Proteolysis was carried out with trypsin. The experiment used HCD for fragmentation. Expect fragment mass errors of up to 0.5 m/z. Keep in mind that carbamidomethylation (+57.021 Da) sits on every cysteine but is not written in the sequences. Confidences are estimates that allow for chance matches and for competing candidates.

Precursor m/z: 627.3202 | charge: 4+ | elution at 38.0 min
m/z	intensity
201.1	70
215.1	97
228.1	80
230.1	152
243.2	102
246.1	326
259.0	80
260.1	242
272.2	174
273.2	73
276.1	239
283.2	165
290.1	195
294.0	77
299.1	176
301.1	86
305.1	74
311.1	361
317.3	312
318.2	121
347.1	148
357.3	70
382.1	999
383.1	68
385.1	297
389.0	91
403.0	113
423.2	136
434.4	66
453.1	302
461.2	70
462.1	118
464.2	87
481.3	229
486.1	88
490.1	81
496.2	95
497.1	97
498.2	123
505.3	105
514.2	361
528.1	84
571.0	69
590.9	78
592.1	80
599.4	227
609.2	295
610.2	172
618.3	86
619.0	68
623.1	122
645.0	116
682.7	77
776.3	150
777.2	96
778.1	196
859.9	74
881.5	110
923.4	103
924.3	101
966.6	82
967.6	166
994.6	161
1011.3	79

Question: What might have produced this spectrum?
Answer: CDANISLRPIGQEEFGTKTELK - confident, 99%

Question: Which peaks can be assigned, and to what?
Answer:
514.2: b9 2+
246.1: y4 2+
260.1: y2
276.1: b2
599.4: b11 2+
776.3: y7
347.1: b3
623.1: p-H2O 4+
923.4: y8 or y16 2+
243.2: y2-NH3
777.2: y7 M+1
389.0: y3
618.3: y5
490.1: y4
461.2: b4
571.0: b10 2+

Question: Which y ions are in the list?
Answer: y2, y3, y4, y5 and y7.

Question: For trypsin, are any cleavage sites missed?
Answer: 1 in total, after K18.

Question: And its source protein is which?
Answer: Aspartyl/glutamyl-tRNA(Asn/Gln) amidotransferase subunit B (gatB, O30509), residues 192 to 213.

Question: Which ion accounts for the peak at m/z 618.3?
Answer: You are looking at y5 at m/z 618.3, which corresponds to the last 5 residues (KTELK), charge 1+.